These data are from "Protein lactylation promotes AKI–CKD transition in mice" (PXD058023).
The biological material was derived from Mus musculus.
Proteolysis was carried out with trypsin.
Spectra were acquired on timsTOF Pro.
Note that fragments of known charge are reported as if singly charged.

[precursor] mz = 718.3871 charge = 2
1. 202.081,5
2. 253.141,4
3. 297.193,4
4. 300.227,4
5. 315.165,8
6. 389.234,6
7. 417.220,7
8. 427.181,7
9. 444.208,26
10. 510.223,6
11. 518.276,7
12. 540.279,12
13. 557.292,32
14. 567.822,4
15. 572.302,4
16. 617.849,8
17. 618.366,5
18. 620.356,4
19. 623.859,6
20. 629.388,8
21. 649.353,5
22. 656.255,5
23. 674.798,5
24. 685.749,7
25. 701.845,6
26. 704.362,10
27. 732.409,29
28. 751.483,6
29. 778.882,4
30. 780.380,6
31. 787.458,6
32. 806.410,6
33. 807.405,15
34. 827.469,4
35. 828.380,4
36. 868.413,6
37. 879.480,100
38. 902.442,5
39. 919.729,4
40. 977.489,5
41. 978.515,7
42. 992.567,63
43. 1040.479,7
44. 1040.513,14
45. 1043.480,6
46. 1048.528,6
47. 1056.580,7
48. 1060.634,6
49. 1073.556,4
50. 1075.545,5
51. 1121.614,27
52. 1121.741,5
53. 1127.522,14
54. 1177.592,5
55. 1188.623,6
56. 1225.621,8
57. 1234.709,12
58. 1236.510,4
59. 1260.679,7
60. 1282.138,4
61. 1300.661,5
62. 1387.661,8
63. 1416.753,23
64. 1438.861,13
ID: SNLELFK[+86.0368]EELK
Estimated confidence: 90%
Mods: hydroxyisobutyrylation on K7
Chemical formula: C65H106N14O22
Share of listed intensity explained: 51%
Backbone bonds with an ion: 7 of 10
Source protein: U2 snRNP-associated SURP motif-containing protein (U2surp, Q6NV83)
Protein positions: 202-212
Peak identities: 389.234 (y3), 518.276 (y4), 732.409 (y5), 879.480 (y6), 992.567 (y7), 1121.614 (y8), 1234.709 (y9), 617.849 (y9++), 202.081 (b2), 315.165 (b3), 444.208 (b4), 557.292 (b5), 704.362 (b6), 427.181 (b4-NH3)